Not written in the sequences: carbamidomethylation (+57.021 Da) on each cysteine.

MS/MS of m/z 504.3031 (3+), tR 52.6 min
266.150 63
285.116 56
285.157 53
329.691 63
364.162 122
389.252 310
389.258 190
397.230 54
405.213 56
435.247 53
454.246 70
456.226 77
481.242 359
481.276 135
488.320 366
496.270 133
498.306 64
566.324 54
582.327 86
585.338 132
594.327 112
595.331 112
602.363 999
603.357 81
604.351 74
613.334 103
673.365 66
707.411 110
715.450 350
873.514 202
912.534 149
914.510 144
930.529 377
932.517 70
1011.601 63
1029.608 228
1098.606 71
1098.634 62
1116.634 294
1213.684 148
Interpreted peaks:
389.252 y3 +LTR
488.320 y4 +V
602.363 y5 +N
715.450 y6 +I
873.514 y8 +GT
930.529 y9 +G
1029.608 y10 +V
1116.634 y11 +S
1213.684 y12 +P
585.338 y5-NH3
912.534 y9-H2O
1011.601 y10-H2O
1098.634 y11-H2O
498.306 parent-H2O³⁺
Peptide call: LAIPSVGGTINVLTR - 99%
Mods: none
Molecular formula: C67H119N19O20
Monoisotopic mass: 1509.8879 Da
Precursor mass error: -0.3 ppm
Matched intensity: 59%
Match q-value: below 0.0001

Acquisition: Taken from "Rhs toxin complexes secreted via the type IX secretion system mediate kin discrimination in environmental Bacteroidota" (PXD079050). Organism(s): Chryseobacterium nematophagum. Sample conditions: material: culture supernatant (secreted proteins); time: overnight culture; extract: TCA precipitation. Proteins were cut into peptides with trypsin. MS/MS acquired on timsTOF HT.